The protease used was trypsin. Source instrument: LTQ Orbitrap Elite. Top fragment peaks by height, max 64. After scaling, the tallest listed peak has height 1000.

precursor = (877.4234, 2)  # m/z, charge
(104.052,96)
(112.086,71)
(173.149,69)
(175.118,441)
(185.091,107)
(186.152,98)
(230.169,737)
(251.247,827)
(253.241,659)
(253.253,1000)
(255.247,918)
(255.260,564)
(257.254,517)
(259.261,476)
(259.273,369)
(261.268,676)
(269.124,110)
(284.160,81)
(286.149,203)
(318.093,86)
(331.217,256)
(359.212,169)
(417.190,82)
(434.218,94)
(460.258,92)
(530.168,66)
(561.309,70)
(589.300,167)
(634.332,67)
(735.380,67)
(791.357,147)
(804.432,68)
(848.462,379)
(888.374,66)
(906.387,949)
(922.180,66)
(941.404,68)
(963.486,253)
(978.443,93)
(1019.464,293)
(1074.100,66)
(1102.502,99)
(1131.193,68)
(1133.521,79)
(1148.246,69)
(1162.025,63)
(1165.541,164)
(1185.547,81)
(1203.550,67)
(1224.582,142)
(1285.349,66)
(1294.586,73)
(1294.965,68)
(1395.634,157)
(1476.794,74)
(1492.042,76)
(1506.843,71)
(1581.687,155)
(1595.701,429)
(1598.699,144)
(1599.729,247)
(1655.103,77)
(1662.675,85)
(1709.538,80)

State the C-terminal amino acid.
Arginine (R).

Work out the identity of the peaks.
  175.118 y1 +R
  434.218 y3 +MQ
  634.332 y5 +TV
  735.380 y6 +T
  848.462 y7 +L
  963.486 y8 +D
  1165.541 y10 +SD
  1294.586 y11 +E
  1395.634 y12 +T
  359.212 b1 +(+229.16)-E
  460.258 b2 +T
  589.300 b3 +E
  791.357 b5 +SD
  906.387 b6 +D
  1019.464 b7 +L
  286.149 y2-NH3
  417.190 y3-NH3
  888.374 b6-H2O
  1102.502 b8-H2O
  1203.550 b9-H2O
  331.217 a1
  561.309 a3
  318.093 int. SDD
  104.052 imm(M)
  112.086 imm(R-NH3)
  230.169 tag ion

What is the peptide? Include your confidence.
(+229.16)-ETESDDLTTVMQR
Confidence in the match: very strong
Not ruled out: none

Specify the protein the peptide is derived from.
Importin-7 (MGAL_10B021751, A0A8B6CT69), residues 553 to 565.